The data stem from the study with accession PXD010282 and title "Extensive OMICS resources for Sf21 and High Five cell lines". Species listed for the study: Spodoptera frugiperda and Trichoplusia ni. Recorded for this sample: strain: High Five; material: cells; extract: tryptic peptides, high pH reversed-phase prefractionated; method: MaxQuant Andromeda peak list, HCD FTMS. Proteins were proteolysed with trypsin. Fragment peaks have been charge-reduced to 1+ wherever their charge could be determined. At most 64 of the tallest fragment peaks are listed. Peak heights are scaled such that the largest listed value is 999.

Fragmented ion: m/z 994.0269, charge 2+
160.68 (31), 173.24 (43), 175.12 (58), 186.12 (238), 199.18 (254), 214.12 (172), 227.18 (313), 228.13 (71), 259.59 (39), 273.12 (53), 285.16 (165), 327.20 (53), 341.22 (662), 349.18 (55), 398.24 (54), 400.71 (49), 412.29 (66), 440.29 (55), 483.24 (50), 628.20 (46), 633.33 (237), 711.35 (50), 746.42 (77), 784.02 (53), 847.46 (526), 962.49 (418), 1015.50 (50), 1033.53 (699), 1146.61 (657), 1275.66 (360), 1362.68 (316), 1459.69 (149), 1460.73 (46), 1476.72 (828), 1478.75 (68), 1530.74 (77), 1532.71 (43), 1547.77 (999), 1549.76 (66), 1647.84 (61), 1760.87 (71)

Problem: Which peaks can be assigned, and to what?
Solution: 175.12 y1+, 349.18 y3+, 633.33 y6+, 746.42 y7+, 847.46 y8+, 962.49 y9+, 1033.53 y10+, 1146.61 y11+, 1275.66 y12+, 1362.68 y13+, 1476.72 y14+, 1547.77 y15+, 1760.87 y17+, 227.18 b2+, 341.22 b3+, 440.29 b4+, 1530.74 y15-NH3+, 199.18 a2+, 412.29 a4+, 186.12 internal NV-CO, 214.12 internal NV, 228.13 internal IN, 273.12 internal ANS, 285.16 internal NVA, 327.20 internal INV, 398.24 internal INVA

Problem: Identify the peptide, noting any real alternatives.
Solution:
- LINVANSELADTLGNLSSR: 99%

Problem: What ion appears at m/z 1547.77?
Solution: The identity of the m/z 1547.77 peak is y15+: the last 15 residues (ANSELADTLGNLSSR), charge 1+.

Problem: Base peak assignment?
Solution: At m/z 1547.77 the ion is y15+, which denotes the last 15 residues (ANSELADTLGNLSSR), charge 1+.